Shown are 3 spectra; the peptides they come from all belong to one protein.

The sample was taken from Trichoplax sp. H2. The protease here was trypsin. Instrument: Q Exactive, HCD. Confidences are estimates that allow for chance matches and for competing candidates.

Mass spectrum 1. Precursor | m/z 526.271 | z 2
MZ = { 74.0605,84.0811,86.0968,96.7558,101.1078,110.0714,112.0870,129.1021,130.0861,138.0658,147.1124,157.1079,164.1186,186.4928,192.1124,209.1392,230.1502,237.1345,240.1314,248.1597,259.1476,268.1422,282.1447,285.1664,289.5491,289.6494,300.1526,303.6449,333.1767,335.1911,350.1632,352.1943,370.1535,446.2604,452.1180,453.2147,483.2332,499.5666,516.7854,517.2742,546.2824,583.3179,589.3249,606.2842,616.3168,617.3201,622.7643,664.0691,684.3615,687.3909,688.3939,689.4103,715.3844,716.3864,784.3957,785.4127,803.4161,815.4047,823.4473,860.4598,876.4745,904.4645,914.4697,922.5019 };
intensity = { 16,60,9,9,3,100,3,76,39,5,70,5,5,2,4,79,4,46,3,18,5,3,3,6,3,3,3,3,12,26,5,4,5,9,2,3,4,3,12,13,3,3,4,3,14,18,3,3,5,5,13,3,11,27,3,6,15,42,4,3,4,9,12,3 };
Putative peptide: HVMTHLGEK
Conf.: 99%
Fragment assignments: {"74.06": "immonium T", "84.08": "immonium K-NH3", "86.10": "immonium L/I", "101.11": "immonium K", "110.07": "immonium H", "129.10": "y1-H2O", "130.09": "y1-NH3", "147.11": "y1", "209.14": "a2", "237.13": "b2", "282.14": "int(LGE-H2O)", "300.15": "int(LGE)", "303.64": "b5^2", "333.18": "y3", "350.16": "b3-H2O", "352.19": "int(THL)", "370.15": "int(MTH)", "446.26": "y4", "453.21": "b8^2", "483.23": "int(MTHL)", "583.32": "y5", "606.28": "b5", "684.36": "y6", "815.40": "y7", "914.47": "y8"}

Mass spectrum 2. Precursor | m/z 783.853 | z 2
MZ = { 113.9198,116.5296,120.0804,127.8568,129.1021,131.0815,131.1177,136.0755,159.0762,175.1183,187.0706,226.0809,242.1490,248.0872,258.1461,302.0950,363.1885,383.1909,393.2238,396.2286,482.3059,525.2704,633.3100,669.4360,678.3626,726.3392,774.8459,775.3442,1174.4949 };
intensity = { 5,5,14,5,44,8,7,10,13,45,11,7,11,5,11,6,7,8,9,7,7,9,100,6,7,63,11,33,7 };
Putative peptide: DADSEEEIREAFR
Conf.: 99%
Fragment assignments: {"120.08": "immonium F", "159.08": "a2", "175.12": "y1", "187.07": "b2", "302.10": "b3", "393.22": "y3", "396.23": "y6^2", "525.27": "y8^2", "633.31": "y10^2", "678.36": "y5", "726.34": "y12^2", "774.85": "precursor-H2O^2", "775.34": "precursor-NH3^2"}

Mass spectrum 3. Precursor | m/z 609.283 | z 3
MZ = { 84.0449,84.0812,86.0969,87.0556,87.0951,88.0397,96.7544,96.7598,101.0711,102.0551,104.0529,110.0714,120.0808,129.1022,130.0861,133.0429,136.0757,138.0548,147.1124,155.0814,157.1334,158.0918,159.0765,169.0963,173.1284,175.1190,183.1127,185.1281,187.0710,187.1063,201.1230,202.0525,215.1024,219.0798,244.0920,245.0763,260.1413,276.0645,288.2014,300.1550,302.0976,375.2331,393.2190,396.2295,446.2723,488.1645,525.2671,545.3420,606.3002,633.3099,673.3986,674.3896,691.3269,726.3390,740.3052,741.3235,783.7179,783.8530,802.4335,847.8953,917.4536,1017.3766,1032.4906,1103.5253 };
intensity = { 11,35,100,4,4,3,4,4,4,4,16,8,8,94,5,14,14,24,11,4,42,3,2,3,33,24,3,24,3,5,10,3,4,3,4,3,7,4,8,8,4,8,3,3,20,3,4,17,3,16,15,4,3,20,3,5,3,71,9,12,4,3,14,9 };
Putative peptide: MKDADSEEEIREAFR
Conf.: 99%
Fragment assignments: {"84.04": "immonium E-H2O", "84.08": "immonium K-NH3", "86.10": "immonium L/I", "88.04": "immonium D", "102.06": "immonium E", "104.05": "immonium M", "120.08": "immonium F", "158.09": "y1-NH3", "175.12": "y1", "260.14": "b2", "302.10": "int(DAD)", "393.22": "y3", "396.23": "y6^2", "525.27": "y8^2", "633.31": "y10^2", "726.34": "y12^2", "783.85": "y13^2", "847.90": "y14^2", "1017.38": "b9-H2O", "1032.49": "y8-NH3"}

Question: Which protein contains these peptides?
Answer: Calmodulin (TRIADDRAFT_37105, B3RJX8, Trichoplax adhaerens).

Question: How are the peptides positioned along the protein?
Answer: MKDADSEEEIREAFR (77-91), DADSEEEIREAFR (79-91), HVMTHLGEK (108-116).

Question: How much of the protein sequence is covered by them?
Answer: Of the 149 residues in the protein, the peptides cover 24, or 16%.